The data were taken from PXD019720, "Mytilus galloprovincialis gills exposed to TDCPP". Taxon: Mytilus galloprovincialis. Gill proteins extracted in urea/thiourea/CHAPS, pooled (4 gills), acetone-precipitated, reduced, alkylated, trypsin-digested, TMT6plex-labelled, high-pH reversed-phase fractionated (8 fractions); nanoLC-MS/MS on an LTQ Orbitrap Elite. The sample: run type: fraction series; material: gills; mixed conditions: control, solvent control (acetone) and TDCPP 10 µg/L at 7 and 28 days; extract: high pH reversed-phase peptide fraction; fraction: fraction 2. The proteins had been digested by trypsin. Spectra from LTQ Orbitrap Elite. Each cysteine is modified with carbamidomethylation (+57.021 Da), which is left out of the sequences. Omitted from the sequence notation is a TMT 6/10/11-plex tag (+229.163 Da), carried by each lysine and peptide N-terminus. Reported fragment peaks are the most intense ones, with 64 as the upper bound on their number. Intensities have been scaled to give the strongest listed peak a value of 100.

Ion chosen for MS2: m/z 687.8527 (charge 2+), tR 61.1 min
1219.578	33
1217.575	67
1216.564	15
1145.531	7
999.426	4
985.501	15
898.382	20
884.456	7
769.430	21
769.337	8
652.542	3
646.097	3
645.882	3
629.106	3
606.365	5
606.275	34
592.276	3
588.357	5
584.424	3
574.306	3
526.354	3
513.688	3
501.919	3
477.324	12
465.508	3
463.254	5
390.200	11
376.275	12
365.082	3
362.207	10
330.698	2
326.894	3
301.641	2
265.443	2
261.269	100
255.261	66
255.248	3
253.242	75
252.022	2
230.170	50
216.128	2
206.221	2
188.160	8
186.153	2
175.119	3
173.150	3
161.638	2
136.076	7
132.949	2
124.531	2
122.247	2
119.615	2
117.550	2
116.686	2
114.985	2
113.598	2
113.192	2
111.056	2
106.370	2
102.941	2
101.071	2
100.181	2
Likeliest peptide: CTDYETK, confident
Modified residues: only the fixed ones; Formula: C53[13C]8H97N11[15N]2O20S; Theoretical neutral mass: 1373.6903 Da; Precursor error: +0.4 ppm; Explained intensity: 33%; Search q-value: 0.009; Neutral mass: 1373.691 Da; Order not fixed by the main ion series: none
Peak assignments: 136.076: Y immonium | 230.170: whole tag | 362.207: a1 | 376.275: y1 | 390.200: b1 | 463.254: a2 | 477.324: y2 | 588.357: y3-H2O | 606.275: b3 | 606.365: y3 | 769.337: b4 | 769.430: y4 | 884.456: y5 | 898.382: b5 | 985.501: y6 | 999.426: b6